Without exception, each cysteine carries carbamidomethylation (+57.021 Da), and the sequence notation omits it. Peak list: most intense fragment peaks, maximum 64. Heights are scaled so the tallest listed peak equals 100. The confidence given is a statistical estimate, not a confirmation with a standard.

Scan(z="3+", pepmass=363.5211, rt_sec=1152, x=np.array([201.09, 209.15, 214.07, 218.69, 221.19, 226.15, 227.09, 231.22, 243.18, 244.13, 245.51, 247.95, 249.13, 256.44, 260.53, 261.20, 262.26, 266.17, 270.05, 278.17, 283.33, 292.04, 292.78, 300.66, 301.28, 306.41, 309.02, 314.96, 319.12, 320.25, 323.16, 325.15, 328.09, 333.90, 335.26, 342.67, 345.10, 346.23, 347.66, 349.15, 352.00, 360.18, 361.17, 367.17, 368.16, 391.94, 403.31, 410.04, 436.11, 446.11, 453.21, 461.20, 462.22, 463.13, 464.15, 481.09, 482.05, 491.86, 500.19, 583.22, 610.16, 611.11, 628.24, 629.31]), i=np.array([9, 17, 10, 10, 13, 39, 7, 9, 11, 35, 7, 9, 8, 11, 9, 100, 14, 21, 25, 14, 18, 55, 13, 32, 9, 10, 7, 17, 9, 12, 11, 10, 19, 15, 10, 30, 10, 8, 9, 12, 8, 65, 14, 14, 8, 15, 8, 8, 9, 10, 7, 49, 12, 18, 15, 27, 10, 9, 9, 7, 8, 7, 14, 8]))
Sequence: AGHTNFTVNK 99%
Modified residues: none
Chemical formula: C47H73N15O15
Error: +0.4 ppm
Matched intensity: 35%
Cleavages seen: 5 of 9
Protein: Uncharacterized lipoprotein YjhA (yjhA, O34725)
Residues: 72-81
Order taken from the database: A1-H3, N5-F6, N9-K10
Annotation:
mz,ion
261.20,y2
360.18,y3
461.20,y4
266.17,b3
367.17,b4
628.24,b6
244.13,y2-NH3
349.15,b4-H2O
610.16,b6-H2O
481.09,b5 or y8(2+)
361.17,y3 isotope
462.22,y4 isotope

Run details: Source species: Bacillus subtilis subsp. subtilis NCIB 3610 = ATCC 6051 = DSM 10. The sample: strain: NCIB 3610; material: pellicle biofilm cells; time: 28 h. Digest: trypsin. Fragmentation by HCD. The fragment scans are low resolution (about ±0.5 m/z).